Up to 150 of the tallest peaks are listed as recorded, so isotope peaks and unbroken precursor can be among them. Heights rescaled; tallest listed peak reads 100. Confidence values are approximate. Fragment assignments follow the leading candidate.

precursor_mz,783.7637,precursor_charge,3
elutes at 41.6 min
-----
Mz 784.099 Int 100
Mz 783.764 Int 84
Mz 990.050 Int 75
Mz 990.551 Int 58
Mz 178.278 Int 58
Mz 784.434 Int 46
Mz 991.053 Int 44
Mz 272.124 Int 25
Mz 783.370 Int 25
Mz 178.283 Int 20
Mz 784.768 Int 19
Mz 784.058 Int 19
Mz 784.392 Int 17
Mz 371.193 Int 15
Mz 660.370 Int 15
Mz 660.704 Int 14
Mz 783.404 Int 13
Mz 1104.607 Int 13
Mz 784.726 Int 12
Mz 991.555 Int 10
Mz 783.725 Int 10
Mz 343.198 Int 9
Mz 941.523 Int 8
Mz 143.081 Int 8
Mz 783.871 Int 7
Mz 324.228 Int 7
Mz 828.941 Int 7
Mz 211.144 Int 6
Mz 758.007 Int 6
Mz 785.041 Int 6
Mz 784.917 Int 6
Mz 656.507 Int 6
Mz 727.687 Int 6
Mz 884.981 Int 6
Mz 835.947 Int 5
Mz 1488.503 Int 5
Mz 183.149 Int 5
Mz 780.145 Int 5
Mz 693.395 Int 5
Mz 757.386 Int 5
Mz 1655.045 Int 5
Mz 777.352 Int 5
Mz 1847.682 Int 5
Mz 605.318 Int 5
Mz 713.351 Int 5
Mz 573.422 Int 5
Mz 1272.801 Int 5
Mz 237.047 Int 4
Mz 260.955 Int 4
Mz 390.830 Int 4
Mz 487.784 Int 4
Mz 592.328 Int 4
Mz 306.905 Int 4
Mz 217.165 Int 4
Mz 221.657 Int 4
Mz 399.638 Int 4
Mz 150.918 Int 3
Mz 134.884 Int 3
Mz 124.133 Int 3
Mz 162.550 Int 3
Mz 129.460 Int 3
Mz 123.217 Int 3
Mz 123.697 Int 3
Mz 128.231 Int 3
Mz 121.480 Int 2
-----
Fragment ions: y16^2 884.98, y17^2 +I 941.52, y18^2 +P 990.05, y19^3 +V 693.40, b2 +AA 143.08, b3 +E 272.12, b4 +V 371.19, a4 343.20, precursor^3 783.76, internal-PII 324.23, precursor^3 M+1 784.10, precursor^3 M+2 784.43, precursor^3 M+3 784.77, y18^2 M+1 990.55, y18^2 M+2 991.05, y18^2 M+3 991.56
Sequence: AAEVPIIVAVNKIDKESANPDR
Confidence: tentative
Precursor neutral mass: 2348.269 Da

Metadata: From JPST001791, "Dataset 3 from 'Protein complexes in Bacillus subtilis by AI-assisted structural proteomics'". The sample under study is from Bacillus subtilis subsp. subtilis str. 168. The sample: strain: 168; material: cells, soluble proteome; treatment: in-cell crosslinking with DSSO; extract: crosslinked peptides enriched by cation exchange and size exclusion chromatography. Protein digestion was performed with trypsin. Spectrometer: Orbitrap Fusion Lumos.